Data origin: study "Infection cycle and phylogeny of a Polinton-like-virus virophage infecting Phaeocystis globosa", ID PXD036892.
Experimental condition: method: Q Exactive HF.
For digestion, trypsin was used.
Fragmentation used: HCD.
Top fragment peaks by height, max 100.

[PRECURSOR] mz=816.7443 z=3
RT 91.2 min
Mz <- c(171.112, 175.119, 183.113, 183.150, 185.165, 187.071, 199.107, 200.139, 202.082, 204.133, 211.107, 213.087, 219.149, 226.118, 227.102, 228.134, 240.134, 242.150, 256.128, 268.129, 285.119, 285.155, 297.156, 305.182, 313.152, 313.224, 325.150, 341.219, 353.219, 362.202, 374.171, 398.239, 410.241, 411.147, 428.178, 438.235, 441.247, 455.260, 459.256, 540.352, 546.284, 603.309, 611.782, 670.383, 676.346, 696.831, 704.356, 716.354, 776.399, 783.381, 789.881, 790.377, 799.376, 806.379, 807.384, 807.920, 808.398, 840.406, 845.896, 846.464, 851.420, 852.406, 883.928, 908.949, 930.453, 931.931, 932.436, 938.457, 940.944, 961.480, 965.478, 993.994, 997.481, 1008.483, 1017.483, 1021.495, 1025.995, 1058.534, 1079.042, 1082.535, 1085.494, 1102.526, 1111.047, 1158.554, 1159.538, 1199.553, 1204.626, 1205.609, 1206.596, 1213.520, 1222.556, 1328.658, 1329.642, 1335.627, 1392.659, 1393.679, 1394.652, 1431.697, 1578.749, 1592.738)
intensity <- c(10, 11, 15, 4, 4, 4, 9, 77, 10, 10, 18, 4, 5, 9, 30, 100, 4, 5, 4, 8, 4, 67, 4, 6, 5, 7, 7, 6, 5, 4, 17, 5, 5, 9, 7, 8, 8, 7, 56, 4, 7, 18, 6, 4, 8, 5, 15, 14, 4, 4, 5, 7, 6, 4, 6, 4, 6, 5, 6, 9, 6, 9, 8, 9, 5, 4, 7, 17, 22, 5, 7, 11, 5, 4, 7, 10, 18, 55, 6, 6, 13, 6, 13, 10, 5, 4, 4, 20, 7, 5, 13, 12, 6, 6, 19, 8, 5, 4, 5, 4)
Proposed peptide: NLGLGINSTSVGLHM[+15.9949]SFTGSPGTGK (99%)
PTMs: oxidation on M15
Monoisotopic mass: 2447.2115 Da
Share of listed intensity explained: 64%
Observed mass: 2447.211 Da
Residues the ladder does not order: N1-L2, S10-V11, G24-K25
Ions assigned:
171.11,LG internal
200.14,a2
202.08,NS internal
204.13,y2
211.11,b2-NH3
228.13,b2
256.13,PGT internal
268.13,b3-NH3
285.16,b3
305.18,y3
313.15,PGTG internal
341.22,LGLG internal
362.20,y4
398.24,b4
438.24,b5-NH3
441.25,y5-H2O
455.26,b5
459.26,y5
546.28,y6
603.31,y7
611.78,y12^2
696.83,y14^2
704.36,y8
789.88,y16^2
790.38,y16^2 13C
840.41,y17^2
851.42,y9
883.93,y18^2
908.95,y19-CH4SO^2
931.93,y19-H2O^2
932.44,y19-NH3^2
938.46,y10
940.94,y19^2
993.99,y21-CH4SO^2
997.48,y20^2
1017.48,y21-NH3^2
1021.50,y11-CH4SO
1026.00,y21^2
1079.04,y23-CH4SO^2
1082.54,y22^2
1085.49,y11
1102.53,y23-NH3^2
1111.05,y23^2
1158.55,y12-CH4SO
1222.56,y12
1328.66,y14-CH4SO
1335.63,y13
1392.66,y14
1578.75,y16